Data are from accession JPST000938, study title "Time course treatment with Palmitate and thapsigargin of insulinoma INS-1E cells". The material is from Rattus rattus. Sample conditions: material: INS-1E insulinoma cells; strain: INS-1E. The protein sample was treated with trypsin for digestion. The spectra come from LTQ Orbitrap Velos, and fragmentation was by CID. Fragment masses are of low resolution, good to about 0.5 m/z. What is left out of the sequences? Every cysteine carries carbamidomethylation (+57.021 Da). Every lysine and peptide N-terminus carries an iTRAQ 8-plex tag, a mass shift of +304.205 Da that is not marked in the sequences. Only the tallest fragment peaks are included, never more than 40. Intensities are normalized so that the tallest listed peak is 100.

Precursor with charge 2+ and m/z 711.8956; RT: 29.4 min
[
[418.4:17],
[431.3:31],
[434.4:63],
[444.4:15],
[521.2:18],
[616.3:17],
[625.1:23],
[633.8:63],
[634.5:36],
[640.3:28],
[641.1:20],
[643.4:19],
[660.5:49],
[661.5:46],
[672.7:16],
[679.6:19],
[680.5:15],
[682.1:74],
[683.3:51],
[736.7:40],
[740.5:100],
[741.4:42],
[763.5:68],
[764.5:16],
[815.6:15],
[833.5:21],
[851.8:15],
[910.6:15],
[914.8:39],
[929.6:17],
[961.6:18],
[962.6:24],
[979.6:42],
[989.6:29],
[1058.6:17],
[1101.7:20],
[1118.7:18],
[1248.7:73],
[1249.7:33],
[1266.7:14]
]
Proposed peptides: {"ESIESEIRR": "secure, 98%"}
Theoretical neutral mass: 1421.7781 Da
Precursor mass error: -1.0 ppm
Share of listed intensity explained: 39%
Bonds covered: 6 of 8
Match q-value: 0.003
Protein match: Transitional endoplasmic reticulum ATPase (Vcp, P46462)
Neutral mass: 1421.777 Da
Order not shown by the fragments: S5-E6, I7-R8
Peak labels:
[
[418.4:17] ?,
[431.3:31] ?,
[434.4:63] b1,
[444.4:15] y3,
[521.2:18] b2,
[616.3:17] ?,
[625.1:23] b8(2+),
[633.8:63] ?,
[634.5:36] b3,
[640.3:28] ?,
[641.1:20] ?,
[643.4:19] y5-NH3,
[660.5:49] y5,
[661.5:46] ?,
[672.7:16] ?,
[679.6:19] ?,
[680.5:15] ?,
[682.1:74] ?,
[683.3:51] ?,
[736.7:40] ?,
[740.5:100] ?,
[741.4:42] ?,
[763.5:68] b4,
[764.5:16] b4+i,
[815.6:15] ?,
[833.5:21] ?,
[851.8:15] ?,
[910.6:15] ?,
[914.8:39] ?,
[929.6:17] ?,
[961.6:18] b6-H2O,
[962.6:24] ?,
[979.6:42] b6,
[989.6:29] y8,
[1058.6:17] ?,
[1101.7:20] ?,
[1118.7:18] ?,
[1248.7:73] b8,
[1249.7:33] b8+i,
[1266.7:14] ?
]